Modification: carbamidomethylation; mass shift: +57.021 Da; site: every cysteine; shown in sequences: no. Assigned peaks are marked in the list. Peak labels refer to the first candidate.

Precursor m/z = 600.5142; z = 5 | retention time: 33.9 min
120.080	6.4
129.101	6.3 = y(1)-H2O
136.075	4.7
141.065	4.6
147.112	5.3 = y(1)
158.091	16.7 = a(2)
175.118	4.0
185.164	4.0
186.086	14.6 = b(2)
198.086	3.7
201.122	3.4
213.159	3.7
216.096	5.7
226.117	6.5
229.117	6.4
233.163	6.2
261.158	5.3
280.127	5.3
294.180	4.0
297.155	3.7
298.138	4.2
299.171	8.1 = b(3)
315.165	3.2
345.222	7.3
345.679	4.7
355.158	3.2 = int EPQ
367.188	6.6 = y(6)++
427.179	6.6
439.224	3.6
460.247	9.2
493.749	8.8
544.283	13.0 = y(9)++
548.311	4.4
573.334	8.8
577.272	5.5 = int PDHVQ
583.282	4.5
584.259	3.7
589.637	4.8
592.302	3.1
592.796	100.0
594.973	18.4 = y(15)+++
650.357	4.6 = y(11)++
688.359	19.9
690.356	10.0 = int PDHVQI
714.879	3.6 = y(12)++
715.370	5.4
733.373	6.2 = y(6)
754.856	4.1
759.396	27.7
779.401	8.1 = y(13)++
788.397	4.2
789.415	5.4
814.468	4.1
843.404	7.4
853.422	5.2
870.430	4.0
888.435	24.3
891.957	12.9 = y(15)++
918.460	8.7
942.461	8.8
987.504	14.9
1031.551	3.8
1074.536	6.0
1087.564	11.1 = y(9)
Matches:
- NALPDHVQIVEPQEEVLPKEPHSQHK (90%)
Mods: none; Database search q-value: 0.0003; Neutral mass: 2997.535 Da

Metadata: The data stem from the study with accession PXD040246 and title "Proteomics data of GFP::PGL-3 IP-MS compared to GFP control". Sample organism: Caenorhabditis elegans. The sample: material: embryos; treatment: heat stress (26 °C); extract: GFP-Trap immunoprecipitation. Digested with trypsin. The mass spectrometer used was Orbitrap Exploris 480, with HCD as the fragmentation method.